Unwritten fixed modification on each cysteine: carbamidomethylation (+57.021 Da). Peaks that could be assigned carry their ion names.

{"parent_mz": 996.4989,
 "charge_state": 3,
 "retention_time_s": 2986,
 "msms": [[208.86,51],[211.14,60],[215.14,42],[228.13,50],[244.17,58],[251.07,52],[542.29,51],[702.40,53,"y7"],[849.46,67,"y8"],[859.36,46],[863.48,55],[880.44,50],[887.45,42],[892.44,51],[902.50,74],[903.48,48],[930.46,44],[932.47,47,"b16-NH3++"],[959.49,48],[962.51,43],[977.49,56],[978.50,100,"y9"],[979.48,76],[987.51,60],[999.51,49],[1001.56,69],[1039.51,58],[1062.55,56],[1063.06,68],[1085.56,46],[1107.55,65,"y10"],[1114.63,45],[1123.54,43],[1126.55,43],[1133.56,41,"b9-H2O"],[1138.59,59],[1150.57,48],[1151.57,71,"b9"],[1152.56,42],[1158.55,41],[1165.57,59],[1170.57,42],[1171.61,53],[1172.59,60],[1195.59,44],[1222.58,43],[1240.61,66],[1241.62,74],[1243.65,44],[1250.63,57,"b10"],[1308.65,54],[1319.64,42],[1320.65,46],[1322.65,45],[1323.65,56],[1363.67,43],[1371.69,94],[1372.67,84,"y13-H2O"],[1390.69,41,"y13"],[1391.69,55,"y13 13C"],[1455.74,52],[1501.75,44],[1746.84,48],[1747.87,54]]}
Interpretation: YGEFLYQHLVIFSPSVEEFGGSLNVR (very likely, 90%)
Share of listed intensity explained: 20%
Cleavages seen: 7 of 25
Order not shown by the fragments: Y1-L9, I11-S13, P14-V16, G20-R26

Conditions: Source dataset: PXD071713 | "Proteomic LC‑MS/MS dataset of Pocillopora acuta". The sample under study is from Pocillopora acuta. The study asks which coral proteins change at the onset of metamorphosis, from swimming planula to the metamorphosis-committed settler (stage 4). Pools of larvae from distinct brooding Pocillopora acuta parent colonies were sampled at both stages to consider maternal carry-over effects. Conditions of this sample: material: whole larvae (pool of 10); time: stage 4 settler. The enzyme used for digestion was trypsin. Instrument: Q Exactive HF (fragmentation by HCD).